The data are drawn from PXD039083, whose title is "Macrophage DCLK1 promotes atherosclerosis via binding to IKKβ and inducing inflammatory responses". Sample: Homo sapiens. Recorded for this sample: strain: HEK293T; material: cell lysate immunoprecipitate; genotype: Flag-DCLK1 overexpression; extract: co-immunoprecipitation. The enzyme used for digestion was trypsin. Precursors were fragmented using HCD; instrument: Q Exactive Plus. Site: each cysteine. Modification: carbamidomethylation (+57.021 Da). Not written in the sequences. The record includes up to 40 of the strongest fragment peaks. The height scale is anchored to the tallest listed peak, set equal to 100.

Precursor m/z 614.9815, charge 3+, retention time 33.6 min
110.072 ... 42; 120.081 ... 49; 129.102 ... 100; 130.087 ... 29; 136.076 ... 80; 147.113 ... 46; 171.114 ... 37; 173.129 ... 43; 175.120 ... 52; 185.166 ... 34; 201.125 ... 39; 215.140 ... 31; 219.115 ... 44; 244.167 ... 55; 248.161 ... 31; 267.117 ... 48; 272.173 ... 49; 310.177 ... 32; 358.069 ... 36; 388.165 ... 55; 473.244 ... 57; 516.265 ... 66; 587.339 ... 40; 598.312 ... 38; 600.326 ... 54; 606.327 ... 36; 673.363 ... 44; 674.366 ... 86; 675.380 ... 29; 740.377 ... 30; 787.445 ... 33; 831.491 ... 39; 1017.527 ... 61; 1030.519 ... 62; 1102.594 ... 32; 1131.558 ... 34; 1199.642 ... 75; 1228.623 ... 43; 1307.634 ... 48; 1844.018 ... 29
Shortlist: {"KCNLVPTDEITVYYK": "99%"}
Modifications: only the fixed ones
Chemical formula: C83H131N19O26S
Theoretical neutral mass: 1841.9233 Da
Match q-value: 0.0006
Protein: Isoleucine--tRNA ligase, cytoplasmic (IARS1, P41252)
Observed mass: 1841.923 Da
Residues whose order the peaks leave open: K1-L4, D8-I10, T11-V12
Ions assigned:
129.102  y1-H2O
130.087  y1-NH3
136.076  immonium Y
147.113  y1
310.177  y2
473.244  y3
516.265  b4
598.312  b5-NH3
673.363  y5
1030.519  y8
1131.558  y9
1228.623  y10